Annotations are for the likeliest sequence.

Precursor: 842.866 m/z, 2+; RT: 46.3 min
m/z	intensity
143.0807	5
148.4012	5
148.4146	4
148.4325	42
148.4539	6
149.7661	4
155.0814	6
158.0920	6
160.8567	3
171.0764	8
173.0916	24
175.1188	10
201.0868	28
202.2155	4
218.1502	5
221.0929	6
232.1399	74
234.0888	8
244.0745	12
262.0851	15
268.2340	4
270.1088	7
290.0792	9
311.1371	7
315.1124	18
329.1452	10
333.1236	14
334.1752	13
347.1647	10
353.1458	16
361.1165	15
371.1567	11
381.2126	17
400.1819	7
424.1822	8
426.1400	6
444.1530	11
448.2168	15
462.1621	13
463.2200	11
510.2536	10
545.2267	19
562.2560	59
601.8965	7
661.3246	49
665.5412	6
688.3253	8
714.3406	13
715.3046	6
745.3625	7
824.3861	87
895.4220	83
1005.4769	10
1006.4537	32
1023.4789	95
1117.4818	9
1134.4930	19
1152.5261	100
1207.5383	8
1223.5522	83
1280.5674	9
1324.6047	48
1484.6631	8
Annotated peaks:
158.09	y1-17
173.09	a2
175.12	y1
201.09	b2
232.14	y2
234.09	C[+57.0215]T-28 internal
244.07	C[+57.0215]T-18 internal
262.09	C[+57.0215]T internal
290.08	EC[+57.0215] internal
329.15	AEQ internal
333.12	a3
334.18	AYV internal
347.16	y3
361.12	b3
400.18	AEQA internal
444.15	b4-18
448.22	y4
462.16	b4
545.23	y5-17
562.26	y5
661.32	y6
824.39	y7
895.42	y8
1005.48	y9-18
1006.45	y9-17
1023.48	y9
1152.53	y10
1223.55	y11
1324.60	y12
1484.66	y13
Best hit: AEC[+57.0215]TAEQAYVNTDGR
ID confidence: 0.99
Formula: C67H105N21O28S
Theoretical neutral mass: 1683.7159 Da
Matched intensity: 76%
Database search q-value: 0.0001
From protein: Malic enzyme (g.35329, A0A1B6FNU9)
Residues: 241-255

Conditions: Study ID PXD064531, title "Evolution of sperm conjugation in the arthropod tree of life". Sample details: organism: Cuerna striata; material: spermatostyles (pooled from several males); extract: SDS-PAGE gel slice, in-gel tryptic digest; fraction: gel slice 3. The sample was digested using trypsin. The peptides were measured on Orbitrap Fusion Lumos.